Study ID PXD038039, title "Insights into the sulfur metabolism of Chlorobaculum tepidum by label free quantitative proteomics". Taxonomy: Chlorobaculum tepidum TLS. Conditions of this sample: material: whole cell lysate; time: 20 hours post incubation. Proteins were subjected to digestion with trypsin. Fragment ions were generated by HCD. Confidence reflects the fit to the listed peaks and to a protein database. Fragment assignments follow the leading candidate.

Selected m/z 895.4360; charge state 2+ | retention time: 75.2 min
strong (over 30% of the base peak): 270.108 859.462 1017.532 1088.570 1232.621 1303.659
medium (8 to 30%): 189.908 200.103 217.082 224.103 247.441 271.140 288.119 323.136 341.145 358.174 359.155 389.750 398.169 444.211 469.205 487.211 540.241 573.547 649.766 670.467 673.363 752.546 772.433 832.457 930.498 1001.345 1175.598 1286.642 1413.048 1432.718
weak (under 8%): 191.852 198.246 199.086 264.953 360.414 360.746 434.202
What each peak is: int. AQ (200.10), b2 (217.08), b3-H2O (270.11), int. AAQ (271.14), b3 (288.12), b4-H2O (341.15), int. SAAQ (358.17), b4 (359.16), b5-H2O (469.21), b5 (487.21), b6-H2O (540.24), y6 (673.36), y7 (772.43), y8 (859.46), y9 (930.50), y10 (1017.53), y11 (1088.57), y12 (1175.60), y13 (1232.62), y14-NH3 (1286.64), y14 (1303.66)
Putative peptide: ESAAQAGSASASVNEALAR [high, 99%]
Molecular formula: C71H120N24O30; Calculated monoisotopic mass: 1788.8602 Da; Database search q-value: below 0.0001; Protein match: YknX-like C-terminal permuted SH3-like domain-containing protein (CT1221, Q8KD34); Precursor neutral mass: 1788.857 Da; Residues the ladder does not order: E1-S2, N14-R19